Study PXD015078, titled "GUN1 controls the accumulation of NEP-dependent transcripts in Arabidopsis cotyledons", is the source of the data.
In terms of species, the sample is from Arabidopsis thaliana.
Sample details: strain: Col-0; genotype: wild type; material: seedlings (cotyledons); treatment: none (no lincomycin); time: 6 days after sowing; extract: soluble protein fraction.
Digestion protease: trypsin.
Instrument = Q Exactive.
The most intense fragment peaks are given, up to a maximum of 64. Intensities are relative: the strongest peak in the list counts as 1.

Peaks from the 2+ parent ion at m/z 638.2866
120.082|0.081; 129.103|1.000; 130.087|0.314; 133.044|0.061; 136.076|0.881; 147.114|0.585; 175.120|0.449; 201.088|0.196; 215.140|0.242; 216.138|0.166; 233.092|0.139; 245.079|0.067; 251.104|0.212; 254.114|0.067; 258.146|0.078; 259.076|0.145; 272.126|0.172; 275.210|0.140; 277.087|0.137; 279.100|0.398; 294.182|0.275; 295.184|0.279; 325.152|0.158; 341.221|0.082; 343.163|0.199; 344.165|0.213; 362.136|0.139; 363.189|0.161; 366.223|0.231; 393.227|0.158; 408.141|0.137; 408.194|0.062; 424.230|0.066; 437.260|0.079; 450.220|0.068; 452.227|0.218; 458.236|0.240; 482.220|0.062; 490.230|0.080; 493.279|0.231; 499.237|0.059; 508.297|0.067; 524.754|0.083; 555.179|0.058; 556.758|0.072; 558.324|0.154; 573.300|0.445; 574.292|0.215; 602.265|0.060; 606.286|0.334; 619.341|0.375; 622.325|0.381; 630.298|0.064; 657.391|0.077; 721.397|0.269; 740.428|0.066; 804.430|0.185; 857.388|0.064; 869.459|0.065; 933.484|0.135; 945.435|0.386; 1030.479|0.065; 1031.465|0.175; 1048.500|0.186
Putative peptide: YDEM(+15.99)VEAM(+15.99)KK
Match confidence: confident
Elemental formula: C53H86N12O20S2 | Matched intensity: 45% | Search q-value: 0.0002
Matched peaks:
129.103 y1-H2O
130.087 y1-NH3
136.076 imm(Y)
147.114 y1
251.104 a2
275.210 y2
279.100 b2
408.141 b3
490.230 y8-H2O++
493.279 y4
499.237 y8++
524.754 y9-CH4SO++
555.179 b4
556.758 y9++
606.286 parent-CH4SO++
622.325 y5
721.397 y6
804.430 y7-CH4SO
933.484 y8-CH4SO
1048.500 y9-CH4SO